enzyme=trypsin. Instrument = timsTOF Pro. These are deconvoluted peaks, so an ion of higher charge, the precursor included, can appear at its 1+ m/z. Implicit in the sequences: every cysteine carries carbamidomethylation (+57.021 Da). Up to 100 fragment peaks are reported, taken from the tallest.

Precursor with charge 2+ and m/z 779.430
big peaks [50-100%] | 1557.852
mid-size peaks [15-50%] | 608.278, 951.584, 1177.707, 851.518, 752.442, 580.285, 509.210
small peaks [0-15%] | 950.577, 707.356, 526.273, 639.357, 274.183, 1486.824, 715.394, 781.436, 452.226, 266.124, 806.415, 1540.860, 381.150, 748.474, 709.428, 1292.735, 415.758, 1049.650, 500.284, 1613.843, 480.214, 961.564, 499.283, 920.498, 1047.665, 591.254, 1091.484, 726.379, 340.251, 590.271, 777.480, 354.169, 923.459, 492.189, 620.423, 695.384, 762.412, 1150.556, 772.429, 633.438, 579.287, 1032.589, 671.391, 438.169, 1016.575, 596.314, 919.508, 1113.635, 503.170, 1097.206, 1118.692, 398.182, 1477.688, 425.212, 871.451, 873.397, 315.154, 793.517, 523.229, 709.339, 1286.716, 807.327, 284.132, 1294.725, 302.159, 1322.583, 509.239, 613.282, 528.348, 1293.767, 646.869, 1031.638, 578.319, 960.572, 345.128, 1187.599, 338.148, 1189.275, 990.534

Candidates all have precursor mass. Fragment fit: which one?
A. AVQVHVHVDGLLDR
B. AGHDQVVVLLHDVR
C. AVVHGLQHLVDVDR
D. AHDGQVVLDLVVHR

B. Matches (b and y ions) = 2 for A, 20 for B, 1 for C and 9 for D.

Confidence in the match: 99%
Peak assignments:
m/z 274.183: y2
m/z 526.273: y4
m/z 639.357: y5
m/z 752.442: y6
m/z 851.518: y7
m/z 950.577: y8
m/z 1049.650: y9
m/z 1177.707: y10
m/z 1292.735: y11
m/z 646.869: y11^2
m/z 715.394: y12^2
m/z 1486.824: y13
m/z 266.124: b3
m/z 381.150: b4
m/z 509.210: b5
m/z 608.278: b6
m/z 707.356: b7
m/z 806.415: b8
m/z 919.508: b9
m/z 1032.589: b10
m/z 509.239: y4-NH3
m/z 1031.638: y9-H2O
m/z 492.189: b5-NH3
m/z 590.271: b6-H2O
m/z 591.254: b6-NH3
m/z 580.285: a6
m/z 1557.852: parent